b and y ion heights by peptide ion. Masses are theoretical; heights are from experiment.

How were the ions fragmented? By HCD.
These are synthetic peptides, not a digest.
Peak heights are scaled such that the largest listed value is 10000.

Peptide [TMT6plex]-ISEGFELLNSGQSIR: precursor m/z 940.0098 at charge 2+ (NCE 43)
> m/z = 175.119, int = 8799, label = y1
> m/z = 288.203, int = 1801, label = y2
> m/z = 343.254, int = 8398, label = b1
> m/z = 375.235, int = 1400, label = y3
> m/z = 430.286, int = 4299, label = b2
> m/z = 503.294, int = 1100, label = y4
> m/z = 559.329, int = 3701, label = b3
> m/z = 560.315, int = 2600, label = y5
> m/z = 616.350, int = 4500, label = b4
> m/z = 647.347, int = 1899, label = y6
> m/z = 761.390, int = 1801, label = y7
> m/z = 763.419, int = 3799, label = b5
> m/z = 874.474, int = 1801, label = y8
> m/z = 892.461, int = 10000, label = b6
> m/z = 987.558, int = 2900, label = y9
> m/z = 1005.545, int = 4700, label = b7
> m/z = 1116.601, int = 1000, label = y10
> m/z = 1118.630, int = 1200, label = b8
> m/z = 1232.672, int = 1000, label = b9
> m/z = 1263.669, int = 600, label = y11
> m/z = 1320.691, int = 2900, label = y12
> m/z = 1449.733, int = 500, label = y13
> m/z = 1504.785, int = 200, label = b12
> m/z = 1536.765, int = 2100, label = y14

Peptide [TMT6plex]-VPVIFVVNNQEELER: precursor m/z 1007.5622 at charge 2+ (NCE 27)
> m/z = 175.119, int = 600, label = y1
> m/z = 304.162, int = 100, label = y2
> m/z = 329.239, int = 10000, label = b1
> m/z = 417.246, int = 300, label = y3
> m/z = 525.360, int = 600, label = b3
> m/z = 546.288, int = 300, label = y4
> m/z = 638.444, int = 700, label = b4
> m/z = 675.331, int = 100, label = y5
> m/z = 785.512, int = 500, label = b5
> m/z = 803.389, int = 100, label = y6
> m/z = 843.446, int = 1100, label = y14(2+)
> m/z = 884.581, int = 400, label = b6
> m/z = 917.432, int = 200, label = y7
> m/z = 983.649, int = 400, label = b7
> m/z = 1031.475, int = 400, label = y8
> m/z = 1130.544, int = 700, label = y9
> m/z = 1229.612, int = 300, label = y10
> m/z = 1376.680, int = 500, label = y11
> m/z = 1489.765, int = 200, label = y12
> m/z = 1588.833, int = 100, label = y13
> m/z = 1685.886, int = 1899, label = y14

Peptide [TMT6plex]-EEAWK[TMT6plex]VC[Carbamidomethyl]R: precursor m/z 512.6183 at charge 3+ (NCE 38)
> m/z = 175.119, int = 4900, label = y1
> m/z = 335.150, int = 900, label = y2
> m/z = 359.213, int = 1400, label = b1
> m/z = 396.242, int = 300, label = y4(2+)
> m/z = 434.218, int = 800, label = y3
> m/z = 488.255, int = 2300, label = b2
> m/z = 524.800, int = 3101, label = y6(2+)
> m/z = 551.818, int = 10000, label = b5(2+)
> m/z = 559.292, int = 2600, label = b3
> m/z = 589.321, int = 2700, label = y7(2+)
> m/z = 601.353, int = 4700, label = b6(2+)
> m/z = 681.368, int = 4199, label = b7(2+)
> m/z = 745.372, int = 600, label = b4
> m/z = 791.476, int = 200, label = y4

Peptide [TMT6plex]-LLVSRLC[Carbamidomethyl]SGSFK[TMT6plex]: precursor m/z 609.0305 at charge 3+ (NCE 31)
> m/z = 262.176, int = 100, label = y2(2+)
> m/z = 343.254, int = 1899, label = b1
> m/z = 376.276, int = 1600, label = y1
> m/z = 399.774, int = 1400, label = b5(2+)
> m/z = 456.338, int = 1300, label = b2
> m/z = 457.734, int = 300, label = y6(2+)
> m/z = 523.344, int = 1300, label = y2
> m/z = 536.331, int = 500, label = b7(2+)
> m/z = 555.407, int = 1600, label = b3
> m/z = 579.847, int = 400, label = b8(2+)
> m/z = 592.326, int = 200, label = y8(2+)
> m/z = 608.358, int = 10000, label = b9(2+)
> m/z = 610.376, int = 900, label = y3
> m/z = 635.842, int = 500, label = y9(2+)
> m/z = 651.874, int = 300, label = b10(2+)
> m/z = 667.398, int = 2100, label = y4
> m/z = 685.377, int = 1500, label = y10(2+)
> m/z = 741.919, int = 4099, label = y11(2+)
> m/z = 754.430, int = 2100, label = y5
> m/z = 914.460, int = 1100, label = y6
> m/z = 1027.544, int = 700, label = y7

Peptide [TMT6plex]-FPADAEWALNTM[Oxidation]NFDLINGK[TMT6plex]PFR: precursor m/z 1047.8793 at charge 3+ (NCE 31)
> m/z = 175.119, int = 100, label = y1
> m/z = 377.239, int = 1200, label = b1
> m/z = 417.263, int = 600, label = y5(2+)
> m/z = 419.240, int = 400, label = y3
> m/z = 474.291, int = 100, label = b2
> m/z = 587.369, int = 1100, label = y8(2+)
> m/z = 660.355, int = 700, label = b4
> m/z = 731.393, int = 100, label = b5
> m/z = 775.438, int = 100, label = y11(2+)
> m/z = 833.519, int = 200, label = y5
> m/z = 860.435, int = 600, label = b6
> m/z = 899.480, int = 100, label = y13(2+)
> m/z = 947.562, int = 300, label = y6
> m/z = 956.501, int = 100, label = y14(2+)
> m/z = 1046.514, int = 300, label = b7
> m/z = 1048.562, int = 10000, label = y16(2+)
> m/z = 1060.646, int = 100, label = y7
> m/z = 1117.552, int = 400, label = b8
> m/z = 1141.601, int = 100, label = y17(2+)
> m/z = 1173.731, int = 200, label = y8
> m/z = 1230.636, int = 400, label = b9
> m/z = 1241.641, int = 200, label = y19(2+)
> m/z = 1288.757, int = 200, label = y9
> m/z = 1344.679, int = 200, label = b10
> m/z = 1383.200, int = 300, label = y22(2+)

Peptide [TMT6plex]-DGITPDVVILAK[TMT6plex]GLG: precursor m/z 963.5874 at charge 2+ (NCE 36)
> m/z = 345.197, int = 4299, label = b1
> m/z = 402.219, int = 4399, label = b2
> m/z = 515.303, int = 9102, label = b3
> m/z = 603.403, int = 3501, label = y4
> m/z = 616.350, int = 10000, label = b4
> m/z = 674.440, int = 4500, label = y5
> m/z = 787.524, int = 3799, label = y6
> m/z = 828.430, int = 5698, label = b6
> m/z = 841.019, int = 3999, label = b12(2+)
> m/z = 869.529, int = 3201, label = b13(2+)
> m/z = 900.608, int = 3101, label = y7
> m/z = 926.071, int = 2100, label = b14(2+)
> m/z = 927.498, int = 3101, label = b7
> m/z = 999.676, int = 1700, label = y8
> m/z = 1026.567, int = 4900, label = b8
> m/z = 1098.745, int = 2600, label = y9
> m/z = 1139.651, int = 3000, label = b9
> m/z = 1252.735, int = 1600, label = b10
> m/z = 1310.824, int = 5498, label = y11
> m/z = 1323.772, int = 1100, label = b11
> m/z = 1411.872, int = 1801, label = y12
> m/z = 1581.978, int = 1000, label = y14

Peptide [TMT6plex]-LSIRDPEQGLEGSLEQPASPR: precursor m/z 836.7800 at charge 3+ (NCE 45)
> m/z = 175.119, int = 7144, label = y1
> m/z = 272.172, int = 6191, label = y2
> m/z = 343.254, int = 7617, label = b1
> m/z = 350.239, int = 2063, label = b4(2+)
> m/z = 359.204, int = 2698, label = y3
> m/z = 407.753, int = 5557, label = b5(2+)
> m/z = 430.286, int = 10000, label = b2
> m/z = 520.801, int = 2063, label = b7(2+)
> m/z = 527.294, int = 7935, label = y5
> m/z = 543.370, int = 5396, label = b3
> m/z = 584.830, int = 1746, label = b8(2+)
> m/z = 613.341, int = 4443, label = b9(2+)
> m/z = 655.352, int = 4126, label = y6
> m/z = 669.883, int = 2222, label = b10(2+)
> m/z = 699.471, int = 952, label = b4
> m/z = 734.404, int = 2856, label = b11(2+)
> m/z = 762.915, int = 3174, label = b12(2+)
> m/z = 784.395, int = 2063, label = y7
> m/z = 806.431, int = 2698, label = b13(2+)
> m/z = 814.498, int = 2698, label = b5
> m/z = 862.973, int = 317, label = b14(2+)
> m/z = 897.479, int = 1111, label = y8
> m/z = 927.494, int = 635, label = b15(2+)
> m/z = 984.511, int = 952, label = y9
> m/z = 1040.594, int = 1111, label = b7
> m/z = 1041.532, int = 3174, label = y10
> m/z = 1168.652, int = 317, label = b8
> m/z = 1170.575, int = 1587, label = y11
> m/z = 1225.674, int = 635, label = b9
> m/z = 1283.659, int = 635, label = y12
> m/z = 1340.680, int = 952, label = y13
> m/z = 1467.800, int = 317, label = b11
> m/z = 1468.739, int = 635, label = y14
> m/z = 1694.834, int = 476, label = y16

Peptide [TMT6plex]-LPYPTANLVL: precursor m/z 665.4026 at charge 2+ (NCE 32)
> m/z = 132.102, int = 200, label = y1
> m/z = 231.170, int = 1801, label = y2
> m/z = 343.254, int = 1600, label = b1
> m/z = 344.254, int = 200, label = y3
> m/z = 440.307, int = 200, label = b2
> m/z = 603.370, int = 10000, label = b3
> m/z = 727.435, int = 100, label = y7
> m/z = 801.471, int = 2200, label = b5
> m/z = 872.508, int = 3201, label = b6
> m/z = 986.551, int = 8599, label = b7
> m/z = 987.551, int = 2900, label = y9
> m/z = 1099.635, int = 2200, label = b8

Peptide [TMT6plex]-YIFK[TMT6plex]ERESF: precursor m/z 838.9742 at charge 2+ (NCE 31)
> m/z = 393.234, int = 8198, label = b1
> m/z = 506.318, int = 4299, label = b2
> m/z = 538.262, int = 5898, label = y4
> m/z = 642.861, int = 1000, label = y8(2+)
> m/z = 648.397, int = 5298, label = b6(2+)
> m/z = 653.386, int = 2200, label = b3
> m/z = 667.305, int = 1400, label = y5
> m/z = 712.919, int = 4800, label = b7(2+)
> m/z = 756.435, int = 4700, label = b8(2+)
> m/z = 1010.644, int = 1300, label = b4
> m/z = 1024.562, int = 3701, label = y6
> m/z = 1139.687, int = 4099, label = b5
> m/z = 1171.631, int = 8301, label = y7
> m/z = 1284.715, int = 10000, label = y8

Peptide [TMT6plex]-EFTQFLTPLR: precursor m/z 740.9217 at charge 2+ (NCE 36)
> m/z = 175.119, int = 9302, label = y1
> m/z = 288.203, int = 200, label = y2
> m/z = 359.213, int = 7998, label = b1
> m/z = 385.256, int = 4099, label = y3
> m/z = 486.303, int = 1700, label = y4
> m/z = 506.281, int = 3301, label = b2
> m/z = 599.388, int = 1300, label = y5
> m/z = 607.329, int = 2800, label = b3
> m/z = 735.387, int = 10000, label = b4
> m/z = 746.456, int = 2300, label = y6
> m/z = 874.515, int = 2300, label = y7
> m/z = 882.456, int = 9600, label = b5
> m/z = 975.562, int = 3701, label = y8
> m/z = 995.540, int = 6299, label = b6
> m/z = 1096.588, int = 5801, label = b7
> m/z = 1122.631, int = 6899, label = y9
> m/z = 1193.640, int = 200, label = b8
> m/z = 1306.724, int = 1801, label = b9

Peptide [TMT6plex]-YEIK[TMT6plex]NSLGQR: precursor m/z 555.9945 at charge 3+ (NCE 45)
> m/z = 175.119, int = 10000, label = y1
> m/z = 303.178, int = 700, label = y2
> m/z = 360.199, int = 2100, label = y3
> m/z = 393.234, int = 3899, label = b1
> m/z = 473.283, int = 1801, label = y4
> m/z = 496.813, int = 4099, label = b4(2+)
> m/z = 516.312, int = 700, label = y7(2+)
> m/z = 522.276, int = 9199, label = b2
> m/z = 553.834, int = 3999, label = b5(2+)
> m/z = 560.315, int = 2100, label = y5
> m/z = 572.854, int = 1000, label = y8(2+)
> m/z = 597.350, int = 3201, label = b6(2+)
> m/z = 635.360, int = 2900, label = b3
> m/z = 637.375, int = 1000, label = y9(2+)
> m/z = 653.892, int = 500, label = b7(2+)
> m/z = 674.358, int = 2200, label = y6
> m/z = 682.403, int = 700, label = b8(2+)
> m/z = 1031.616, int = 500, label = y7
> m/z = 1106.661, int = 200, label = b5
> m/z = 1144.700, int = 200, label = y8
> m/z = 1273.743, int = 300, label = y9

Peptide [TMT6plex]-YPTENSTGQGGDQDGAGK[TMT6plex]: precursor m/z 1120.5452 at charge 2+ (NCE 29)
> m/z = 376.276, int = 1200, label = y1
> m/z = 393.234, int = 7900, label = b1
> m/z = 433.297, int = 1700, label = y2
> m/z = 490.286, int = 300, label = b2
> m/z = 504.334, int = 600, label = y3
> m/z = 561.356, int = 10000, label = y4
> m/z = 591.334, int = 700, label = b3
> m/z = 676.383, int = 800, label = y5
> m/z = 720.377, int = 1600, label = b4
> m/z = 804.441, int = 4299, label = y6
> m/z = 834.419, int = 1500, label = b5
> m/z = 919.468, int = 600, label = y7
> m/z = 921.452, int = 900, label = b6
> m/z = 924.432, int = 3301, label = y17(2+)
> m/z = 976.490, int = 700, label = y8
> m/z = 1022.499, int = 800, label = b7
> m/z = 1033.511, int = 2000, label = y9
> m/z = 1079.521, int = 700, label = b8
> m/z = 1207.579, int = 1000, label = b9
> m/z = 1218.591, int = 1500, label = y11
> m/z = 1264.601, int = 500, label = b10
> m/z = 1319.639, int = 800, label = y12
> m/z = 1321.622, int = 500, label = b11
> m/z = 1406.671, int = 900, label = y13
> m/z = 1436.649, int = 3000, label = b12
> m/z = 1520.714, int = 800, label = y14
> m/z = 1564.708, int = 300, label = b13
> m/z = 1679.735, int = 2900, label = b14
> m/z = 1847.857, int = 2700, label = y17

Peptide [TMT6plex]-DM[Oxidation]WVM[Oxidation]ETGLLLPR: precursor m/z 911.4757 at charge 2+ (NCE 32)
> m/z = 175.119, int = 1899, label = y1
> m/z = 272.172, int = 7002, label = y2
> m/z = 345.197, int = 10000, label = b1
> m/z = 385.256, int = 2800, label = y3
> m/z = 492.233, int = 2900, label = b2
> m/z = 498.340, int = 1500, label = y4
> m/z = 611.424, int = 500, label = y5
> m/z = 668.445, int = 3301, label = y6
> m/z = 678.312, int = 2600, label = b3
> m/z = 769.493, int = 6299, label = y7
> m/z = 898.536, int = 2700, label = y8
> m/z = 1045.571, int = 1899, label = y9
> m/z = 1053.458, int = 900, label = b6
> m/z = 1144.639, int = 1300, label = y10
> m/z = 1211.527, int = 1200, label = b8
> m/z = 1324.611, int = 800, label = b9
> m/z = 1330.719, int = 1200, label = y11
> m/z = 1437.696, int = 900, label = b10
> m/z = 1477.754, int = 700, label = y12
> m/z = 1550.780, int = 700, label = b11